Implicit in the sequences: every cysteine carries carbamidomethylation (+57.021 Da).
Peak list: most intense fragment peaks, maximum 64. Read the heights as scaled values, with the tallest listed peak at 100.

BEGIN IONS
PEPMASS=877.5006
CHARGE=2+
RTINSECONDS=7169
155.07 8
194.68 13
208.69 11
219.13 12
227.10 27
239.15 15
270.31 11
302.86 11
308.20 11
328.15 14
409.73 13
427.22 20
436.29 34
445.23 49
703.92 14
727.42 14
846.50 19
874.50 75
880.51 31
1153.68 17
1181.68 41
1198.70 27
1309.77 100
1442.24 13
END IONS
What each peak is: 219.13 (y2), 445.23 (y4), 880.51 (y8), 727.42 (b6), 874.50 (b7), 1181.68 (b10), 1309.77 (b11), 703.92 (b12 2+), 427.22 (y4-H2O), 239.15 (b2-NH3), 846.50 (a7), 227.10 (internal-PE), 328.15 (internal-PET), 436.29 (internal-PPLK)
Leading candidate: VRFPNLFPPLKPETV [90%]
Modifications: none; Calculated mass: 1752.9927 Da; Bonds covered: 6 of 14; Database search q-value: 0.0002; Specificity: one end was not made by the enzyme; Residues the ladder does not order: V1-L6, P8-L10, T14-V15

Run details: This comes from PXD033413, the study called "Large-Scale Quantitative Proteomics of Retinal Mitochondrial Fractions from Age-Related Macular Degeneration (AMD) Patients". Species: Homo sapiens. The sample: material: retinal pigment epithelium, organelle-enriched fraction; clinical group: no AMD (Minnesota Grading System stage 1). Enzyme used for proteolysis: trypsin. Tandem mass spectra were obtained on Orbitrap Fusion Lumos.